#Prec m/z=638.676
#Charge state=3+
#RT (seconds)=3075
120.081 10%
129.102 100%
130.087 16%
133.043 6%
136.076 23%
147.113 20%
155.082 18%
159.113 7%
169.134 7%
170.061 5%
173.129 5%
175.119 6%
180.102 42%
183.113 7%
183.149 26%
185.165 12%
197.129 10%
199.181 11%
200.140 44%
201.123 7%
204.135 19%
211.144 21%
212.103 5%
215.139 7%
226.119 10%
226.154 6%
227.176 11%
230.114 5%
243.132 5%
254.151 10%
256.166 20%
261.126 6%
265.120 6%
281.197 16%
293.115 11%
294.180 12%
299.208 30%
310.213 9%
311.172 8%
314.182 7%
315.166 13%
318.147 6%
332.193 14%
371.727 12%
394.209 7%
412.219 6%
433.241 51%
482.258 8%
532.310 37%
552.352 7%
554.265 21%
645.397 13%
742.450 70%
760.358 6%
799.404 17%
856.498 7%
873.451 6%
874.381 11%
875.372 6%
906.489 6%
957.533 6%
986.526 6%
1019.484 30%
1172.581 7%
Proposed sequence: AKVPGVGTSC[Carbamidomethyl]TNPLVTQGK
Match confidence: 99%
Next best: none
Mods: carbamidomethylation on C10
Formula: C81H140N24O27S
Share of listed intensity explained: 67%
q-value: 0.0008
Order not shown by the fragments: A1-K2, P4-V6, G7-C10
Assignments: y1-18 at 129.102 | y1-17 at 130.087 | Imm-C(cam) at 133.043 | y1 at 147.113 | internal PG at 155.082 | internal VP-28 at 169.134 | internal VT-28 at 173.129 | b2-17 at 183.113 | internal PL-28 at 183.149 | internal VP at 197.129 | b2 at 200.140 | internal VT at 201.123 | y2 at 204.135 | internal PL at 211.144 | internal NP at 212.103 | internal TQ at 230.114 | internal VPG at 254.151 | b3-18 at 281.197 | b3 at 299.208 | internal PLV at 310.213 | internal PGVG at 311.172 | y3-18 at 314.182 | y3-17 at 315.166 | y3 at 332.193 | y7(2+) at 371.727 | internal PGVGT at 412.219 | y4 at 433.241 | y5 at 532.310 | b6 at 552.352 | y6 at 645.397 | y7 at 742.450 | y16-18(2+) at 799.404 | y8 at 856.498 | y9 at 957.533 | b12 at 1172.581

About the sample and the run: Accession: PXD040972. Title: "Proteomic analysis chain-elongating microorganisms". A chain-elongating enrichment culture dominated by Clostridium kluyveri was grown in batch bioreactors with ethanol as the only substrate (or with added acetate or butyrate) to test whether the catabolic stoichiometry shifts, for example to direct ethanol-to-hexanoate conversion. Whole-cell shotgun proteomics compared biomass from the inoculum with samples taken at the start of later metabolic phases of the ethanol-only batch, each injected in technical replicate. Peptides were produced with trypsin as the protease. Acquisition: HCD on Q Exactive.